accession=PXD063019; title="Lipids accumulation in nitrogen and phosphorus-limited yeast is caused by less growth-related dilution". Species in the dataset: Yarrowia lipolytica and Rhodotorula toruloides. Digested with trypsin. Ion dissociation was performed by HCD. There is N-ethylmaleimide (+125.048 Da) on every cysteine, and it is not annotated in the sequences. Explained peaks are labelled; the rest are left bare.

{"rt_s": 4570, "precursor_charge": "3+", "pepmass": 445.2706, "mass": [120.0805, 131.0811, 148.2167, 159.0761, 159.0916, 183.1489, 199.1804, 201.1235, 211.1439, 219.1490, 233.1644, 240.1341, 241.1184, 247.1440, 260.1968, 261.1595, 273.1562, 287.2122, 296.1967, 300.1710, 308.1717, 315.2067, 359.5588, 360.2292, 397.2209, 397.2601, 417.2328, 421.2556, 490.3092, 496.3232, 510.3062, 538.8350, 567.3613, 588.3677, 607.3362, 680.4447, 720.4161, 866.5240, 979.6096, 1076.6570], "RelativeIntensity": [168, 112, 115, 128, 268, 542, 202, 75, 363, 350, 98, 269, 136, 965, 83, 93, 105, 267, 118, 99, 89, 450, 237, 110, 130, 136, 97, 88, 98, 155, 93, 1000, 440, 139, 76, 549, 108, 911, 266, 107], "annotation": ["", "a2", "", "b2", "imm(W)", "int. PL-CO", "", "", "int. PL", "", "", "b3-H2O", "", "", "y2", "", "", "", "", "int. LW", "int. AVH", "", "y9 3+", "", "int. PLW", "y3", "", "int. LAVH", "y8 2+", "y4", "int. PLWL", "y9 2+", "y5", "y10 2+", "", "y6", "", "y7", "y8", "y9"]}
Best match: ASVPLWLAVHLK - very high
Molecular formula: C65H104N16O14
Calculated monoisotopic mass: 1332.7918 Da
Mass error: -1.4 ppm
Share of listed intensity explained: 64%
Cleavages seen: 9 of 11
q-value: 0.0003
Measured neutral mass: 1332.790 Da